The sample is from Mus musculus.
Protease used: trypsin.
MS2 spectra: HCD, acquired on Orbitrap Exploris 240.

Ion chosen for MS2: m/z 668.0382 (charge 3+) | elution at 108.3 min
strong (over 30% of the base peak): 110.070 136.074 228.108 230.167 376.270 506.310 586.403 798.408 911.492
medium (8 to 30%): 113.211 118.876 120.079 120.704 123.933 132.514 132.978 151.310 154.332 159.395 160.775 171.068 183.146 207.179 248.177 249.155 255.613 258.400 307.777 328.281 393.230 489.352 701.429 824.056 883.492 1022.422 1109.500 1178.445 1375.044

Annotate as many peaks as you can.
136.07 [immonium Y], 230.17 [whole tag], 376.27 [y1], 393.23 [b1], 489.35 [y2], 506.31 [b2], 586.40 [y3], 701.43 [y4], 798.41 [b4], 911.49 [b5]

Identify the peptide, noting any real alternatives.
[+229.1629]-YLYELLYNDPIK[+229.1629] [99%]

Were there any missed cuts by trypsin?
Zero.

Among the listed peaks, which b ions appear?
b1, b2, b4 and b5.

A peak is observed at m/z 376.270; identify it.
The ion at m/z 376.270 is y1, corresponding to the last residue (K), charge 1+.

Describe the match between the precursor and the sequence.
Since the calculated m/z is 668.0482, the error works out to -15.0 ppm.